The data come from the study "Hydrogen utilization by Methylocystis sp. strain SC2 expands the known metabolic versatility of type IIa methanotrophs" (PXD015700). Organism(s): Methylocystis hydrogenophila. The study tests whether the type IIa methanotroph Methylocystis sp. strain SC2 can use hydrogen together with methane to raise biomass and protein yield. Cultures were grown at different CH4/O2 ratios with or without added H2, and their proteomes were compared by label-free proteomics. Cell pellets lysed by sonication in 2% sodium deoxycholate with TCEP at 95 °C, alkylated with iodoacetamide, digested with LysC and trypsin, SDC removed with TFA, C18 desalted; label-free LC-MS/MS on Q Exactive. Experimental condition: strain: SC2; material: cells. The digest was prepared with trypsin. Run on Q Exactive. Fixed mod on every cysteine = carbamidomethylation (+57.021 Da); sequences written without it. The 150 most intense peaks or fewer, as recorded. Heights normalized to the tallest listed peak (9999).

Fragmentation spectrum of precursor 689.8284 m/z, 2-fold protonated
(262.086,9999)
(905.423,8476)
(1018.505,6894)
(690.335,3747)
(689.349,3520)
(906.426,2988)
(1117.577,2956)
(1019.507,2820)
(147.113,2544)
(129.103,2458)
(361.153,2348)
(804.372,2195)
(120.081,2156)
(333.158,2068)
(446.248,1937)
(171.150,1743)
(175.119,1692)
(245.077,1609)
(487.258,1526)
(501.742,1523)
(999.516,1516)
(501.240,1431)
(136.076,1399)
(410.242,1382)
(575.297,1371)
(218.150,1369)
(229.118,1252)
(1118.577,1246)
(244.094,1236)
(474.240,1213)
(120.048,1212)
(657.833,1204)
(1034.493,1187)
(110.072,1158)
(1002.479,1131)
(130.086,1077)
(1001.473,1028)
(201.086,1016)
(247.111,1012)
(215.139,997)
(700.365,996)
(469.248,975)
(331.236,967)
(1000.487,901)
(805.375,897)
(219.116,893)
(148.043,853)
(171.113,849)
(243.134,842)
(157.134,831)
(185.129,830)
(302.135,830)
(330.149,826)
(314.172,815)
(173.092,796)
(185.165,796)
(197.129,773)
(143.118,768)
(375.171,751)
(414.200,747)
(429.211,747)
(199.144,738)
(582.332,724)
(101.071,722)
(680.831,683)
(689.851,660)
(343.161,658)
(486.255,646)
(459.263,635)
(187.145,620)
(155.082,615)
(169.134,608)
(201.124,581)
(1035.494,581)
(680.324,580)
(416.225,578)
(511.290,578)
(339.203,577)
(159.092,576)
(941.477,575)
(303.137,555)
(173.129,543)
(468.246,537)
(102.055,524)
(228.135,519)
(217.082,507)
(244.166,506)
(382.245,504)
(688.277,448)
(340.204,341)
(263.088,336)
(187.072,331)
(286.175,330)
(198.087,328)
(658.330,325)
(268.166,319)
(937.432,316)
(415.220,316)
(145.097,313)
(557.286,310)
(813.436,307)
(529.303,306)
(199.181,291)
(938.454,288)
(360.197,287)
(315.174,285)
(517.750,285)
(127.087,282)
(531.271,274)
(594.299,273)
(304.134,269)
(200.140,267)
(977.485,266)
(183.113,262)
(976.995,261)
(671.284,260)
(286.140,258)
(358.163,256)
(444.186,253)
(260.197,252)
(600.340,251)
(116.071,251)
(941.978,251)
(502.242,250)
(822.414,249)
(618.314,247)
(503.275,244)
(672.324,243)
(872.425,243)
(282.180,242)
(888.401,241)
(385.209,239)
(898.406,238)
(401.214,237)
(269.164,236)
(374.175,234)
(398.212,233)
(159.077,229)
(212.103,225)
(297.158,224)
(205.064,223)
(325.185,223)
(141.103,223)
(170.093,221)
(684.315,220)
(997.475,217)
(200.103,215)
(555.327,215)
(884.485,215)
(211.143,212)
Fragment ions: b3 262.086, y8 905.423, y9 1018.505, y8 M+1 906.426, y10 1117.577, y9 M+1 1019.507, y1 147.113, y1-H2O 129.103, b4 361.153, y7 804.372, a4 333.158, int. DE 245.077, y9-NH3²⁺ M+1 501.742, y9-NH3²⁺ 501.240, b5-CH4SO 410.242, y2 218.150, int. DI 229.118, y10 M+1 1118.577, b5 474.240, p-CH4SO²⁺ 657.833, y9-NH3 M+1 1002.479, y1-NH3 130.086, y9-NH3 1001.473, int. M[+15.9949]V 247.111, int. LT 215.139, y3 331.236, y9-H2O 1000.487, y7 M+1 805.375, int. M[+15.9949]V-CO 219.116, int. IA-CO 157.134, int. IA 185.129, int. LT-H2O 197.129, p-H2O²⁺ 680.831, int. LT-CO 187.145, y2-NH3 201.124, b6-CH4SO 511.290, imm. E 102.055, int. DE-CO 217.082, b3 M+1 263.088, b3-CH4SO 198.087, p-CH4SO²⁺ M+1 658.330, y5-H2O 557.286, int. M[+15.9949]VL 360.197, int. GM[+15.9949]V 304.134, y2-H2O 200.140, int. EDI 358.163, y9-NH3²⁺ M+2 502.242, y6-H2O 672.324, y8-NH3 888.401, b4-CH4SO 297.158, int. GM[+15.9949] 205.064
Putative peptide: GGM[+15.9949]VLTNDEDIAK
Posterior probability: 0.99
Other possibilities: n/a
Modified residues: oxidation on M3; Calculated monoisotopic mass: 1377.6446 Da; Matched intensity: 55%; Cleavages seen: 7 of 12; Neutral mass: 1377.642 Da; Residues the ladder does not order: G1-M3, N7-D10